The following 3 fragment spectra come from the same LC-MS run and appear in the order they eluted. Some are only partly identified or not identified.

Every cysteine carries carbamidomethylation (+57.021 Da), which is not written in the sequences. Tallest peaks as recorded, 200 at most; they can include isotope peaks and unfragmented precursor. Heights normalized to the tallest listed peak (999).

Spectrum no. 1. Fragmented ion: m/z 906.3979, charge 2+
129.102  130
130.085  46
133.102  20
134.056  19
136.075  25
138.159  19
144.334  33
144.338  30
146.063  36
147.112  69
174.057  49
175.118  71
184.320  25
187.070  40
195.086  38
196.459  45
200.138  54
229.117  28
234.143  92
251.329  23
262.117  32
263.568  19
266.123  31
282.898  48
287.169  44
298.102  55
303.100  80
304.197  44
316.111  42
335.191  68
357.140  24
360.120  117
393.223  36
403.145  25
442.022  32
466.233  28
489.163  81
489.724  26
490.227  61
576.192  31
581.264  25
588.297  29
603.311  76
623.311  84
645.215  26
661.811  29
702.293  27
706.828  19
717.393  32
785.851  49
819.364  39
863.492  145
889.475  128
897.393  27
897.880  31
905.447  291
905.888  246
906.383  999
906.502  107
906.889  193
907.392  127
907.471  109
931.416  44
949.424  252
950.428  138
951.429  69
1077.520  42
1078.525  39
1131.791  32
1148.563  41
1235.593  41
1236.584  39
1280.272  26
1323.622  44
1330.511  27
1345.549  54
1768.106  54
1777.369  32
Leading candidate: no reliable match

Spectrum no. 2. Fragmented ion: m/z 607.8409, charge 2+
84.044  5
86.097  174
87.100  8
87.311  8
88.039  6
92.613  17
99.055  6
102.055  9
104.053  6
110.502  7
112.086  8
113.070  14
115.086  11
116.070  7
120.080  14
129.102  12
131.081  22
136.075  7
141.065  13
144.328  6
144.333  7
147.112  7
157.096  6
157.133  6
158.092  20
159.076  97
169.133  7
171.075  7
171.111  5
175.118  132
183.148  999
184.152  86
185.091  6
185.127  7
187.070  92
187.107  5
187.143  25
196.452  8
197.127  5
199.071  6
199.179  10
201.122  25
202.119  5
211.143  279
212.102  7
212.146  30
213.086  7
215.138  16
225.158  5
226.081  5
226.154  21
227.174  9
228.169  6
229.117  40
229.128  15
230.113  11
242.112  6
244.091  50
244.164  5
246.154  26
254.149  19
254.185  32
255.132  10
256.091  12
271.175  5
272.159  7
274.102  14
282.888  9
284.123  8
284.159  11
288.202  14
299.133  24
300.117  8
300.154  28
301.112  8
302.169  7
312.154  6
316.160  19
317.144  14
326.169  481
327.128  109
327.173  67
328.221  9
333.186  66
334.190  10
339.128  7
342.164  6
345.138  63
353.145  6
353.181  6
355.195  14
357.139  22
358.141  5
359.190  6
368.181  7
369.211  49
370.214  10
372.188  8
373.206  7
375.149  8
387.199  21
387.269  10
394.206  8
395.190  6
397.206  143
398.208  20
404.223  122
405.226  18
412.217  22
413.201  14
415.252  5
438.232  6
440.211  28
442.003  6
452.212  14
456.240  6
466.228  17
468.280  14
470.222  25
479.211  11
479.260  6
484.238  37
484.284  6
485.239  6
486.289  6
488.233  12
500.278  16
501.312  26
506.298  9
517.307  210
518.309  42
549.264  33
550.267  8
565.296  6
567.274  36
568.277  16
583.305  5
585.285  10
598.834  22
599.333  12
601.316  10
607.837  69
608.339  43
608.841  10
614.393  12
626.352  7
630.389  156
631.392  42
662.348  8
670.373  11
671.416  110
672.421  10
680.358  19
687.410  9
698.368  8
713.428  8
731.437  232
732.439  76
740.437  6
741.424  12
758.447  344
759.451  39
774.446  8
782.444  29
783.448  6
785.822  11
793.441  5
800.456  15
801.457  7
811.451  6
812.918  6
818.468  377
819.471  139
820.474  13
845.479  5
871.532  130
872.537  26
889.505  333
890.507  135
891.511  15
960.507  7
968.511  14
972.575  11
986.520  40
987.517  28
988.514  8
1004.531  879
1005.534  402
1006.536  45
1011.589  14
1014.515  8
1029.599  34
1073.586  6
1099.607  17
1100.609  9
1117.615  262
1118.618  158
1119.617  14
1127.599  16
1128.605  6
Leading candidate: unknown
Some peaks fit a peptide that may have been co-isolated: DAGTISGLNVLR (2+), giving y1 175.12, b2 187.07, b3 244.09, y2 288.20, b4 345.14, y3 387.27, y4 501.31, y6 671.42, y7 758.45, y8 871.53, y10 1029.60

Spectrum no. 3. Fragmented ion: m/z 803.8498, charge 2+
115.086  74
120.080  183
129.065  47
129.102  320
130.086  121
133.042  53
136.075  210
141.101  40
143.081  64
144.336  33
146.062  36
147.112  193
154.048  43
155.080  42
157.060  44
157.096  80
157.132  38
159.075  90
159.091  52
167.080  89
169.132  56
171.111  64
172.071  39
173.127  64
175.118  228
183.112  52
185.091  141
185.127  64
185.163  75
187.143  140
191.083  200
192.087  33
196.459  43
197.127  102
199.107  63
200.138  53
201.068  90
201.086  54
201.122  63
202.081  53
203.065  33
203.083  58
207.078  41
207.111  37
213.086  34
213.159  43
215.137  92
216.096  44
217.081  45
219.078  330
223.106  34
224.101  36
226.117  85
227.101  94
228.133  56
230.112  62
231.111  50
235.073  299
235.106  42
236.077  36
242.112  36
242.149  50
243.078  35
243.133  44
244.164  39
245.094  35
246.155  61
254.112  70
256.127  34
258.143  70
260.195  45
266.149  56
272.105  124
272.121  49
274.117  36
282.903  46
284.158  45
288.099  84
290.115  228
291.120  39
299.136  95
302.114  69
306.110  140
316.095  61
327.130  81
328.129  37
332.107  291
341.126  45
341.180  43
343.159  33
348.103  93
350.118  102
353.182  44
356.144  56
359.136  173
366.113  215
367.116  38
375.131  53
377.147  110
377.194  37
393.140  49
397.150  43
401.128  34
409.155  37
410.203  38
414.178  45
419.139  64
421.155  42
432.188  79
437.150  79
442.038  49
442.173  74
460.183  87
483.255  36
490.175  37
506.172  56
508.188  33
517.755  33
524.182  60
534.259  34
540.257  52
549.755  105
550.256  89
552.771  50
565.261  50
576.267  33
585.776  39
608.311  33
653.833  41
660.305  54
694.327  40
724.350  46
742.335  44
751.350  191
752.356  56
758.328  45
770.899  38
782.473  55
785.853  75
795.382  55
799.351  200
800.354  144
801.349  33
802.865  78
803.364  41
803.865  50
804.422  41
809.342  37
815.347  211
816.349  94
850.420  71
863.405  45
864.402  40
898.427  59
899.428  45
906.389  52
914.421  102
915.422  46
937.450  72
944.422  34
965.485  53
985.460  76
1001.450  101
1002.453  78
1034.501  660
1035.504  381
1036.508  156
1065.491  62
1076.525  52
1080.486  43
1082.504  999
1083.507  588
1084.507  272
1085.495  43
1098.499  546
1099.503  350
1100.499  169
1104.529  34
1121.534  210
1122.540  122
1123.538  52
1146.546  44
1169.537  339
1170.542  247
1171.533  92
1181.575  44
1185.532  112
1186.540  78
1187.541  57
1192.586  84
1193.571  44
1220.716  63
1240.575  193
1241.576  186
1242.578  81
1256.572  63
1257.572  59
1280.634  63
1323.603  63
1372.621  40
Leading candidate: no reliable match

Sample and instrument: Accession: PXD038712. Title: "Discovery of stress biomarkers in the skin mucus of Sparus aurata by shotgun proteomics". The sample is from Sparus aurata. Skin mucus diluted, solubilised with DTT/EDTA buffer, cleaned up with a 2D clean-up kit, SP3 preparation, trypsin/LysC digestion; nanoLC C18 (50 cm) on Q Exactive, positive DDA top-10 HCD. The sample: material: skin mucus; treatment: hypoxia. Enzymatic digestion was performed using trypsin. MS/MS acquired on Q Exactive.